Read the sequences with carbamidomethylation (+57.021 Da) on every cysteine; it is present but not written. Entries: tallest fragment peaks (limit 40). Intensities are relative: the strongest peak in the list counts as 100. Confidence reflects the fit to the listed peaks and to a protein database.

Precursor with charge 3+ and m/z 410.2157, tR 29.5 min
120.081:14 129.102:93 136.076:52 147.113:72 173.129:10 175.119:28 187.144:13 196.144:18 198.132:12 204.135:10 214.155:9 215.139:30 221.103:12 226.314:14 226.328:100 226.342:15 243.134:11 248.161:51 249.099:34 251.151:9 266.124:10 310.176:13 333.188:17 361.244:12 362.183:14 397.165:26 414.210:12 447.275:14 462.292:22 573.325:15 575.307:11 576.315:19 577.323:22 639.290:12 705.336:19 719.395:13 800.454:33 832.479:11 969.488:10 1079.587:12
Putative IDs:
1. MQHLEQTLTK (99%)
PTMs: none
Chemical formula: C52H89N15O17S
Precursor mass error: -2.3 ppm
Measured neutral mass: 1227.625 Da
Stretches of unproven order: M1-H3
Matched peaks:
120.081 14 ?
129.102 93 y1-H2O+
136.076 52 ?
147.113 72 y1+
173.129 10 ?
175.119 28 ?
187.144 13 ?
196.144 18 ?
198.132 12 ?
204.135 10 ?
214.155 9 ?
215.139 30 ?
221.103 12 ?
226.314 14 ?
226.328 100 ?
226.342 15 ?
243.134 11 ?
248.161 51 y2+
249.099 34 ?
251.151 9 ?
266.124 10 ?
310.176 13 ?
333.188 17 ?
361.244 12 y3+
362.183 14 ?
397.165 26 b3+
414.210 12 ?
447.275 14 ?
462.292 22 y4+
573.325 15 y5-NH3+
575.307 11 ?
576.315 19 ?
577.323 22 ?
639.290 12 b5+
705.336 19 ?
719.395 13 y6+
800.454 33 ?
832.479 11 y7+
969.488 10 ?
1079.587 12 y9-H2O+

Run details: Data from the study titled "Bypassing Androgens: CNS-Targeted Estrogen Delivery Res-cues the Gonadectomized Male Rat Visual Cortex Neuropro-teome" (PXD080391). Taxon: Rattus norvegicus. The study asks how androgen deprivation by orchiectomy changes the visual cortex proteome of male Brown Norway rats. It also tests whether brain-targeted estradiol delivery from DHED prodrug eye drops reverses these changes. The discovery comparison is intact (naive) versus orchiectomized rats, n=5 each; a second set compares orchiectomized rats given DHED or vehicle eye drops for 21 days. Conditions of this sample: strain: Brown Norway; material: visual cortex; treatment: orchiectomy. The protease used was trypsin. MS used: Orbitrap Exploris 480.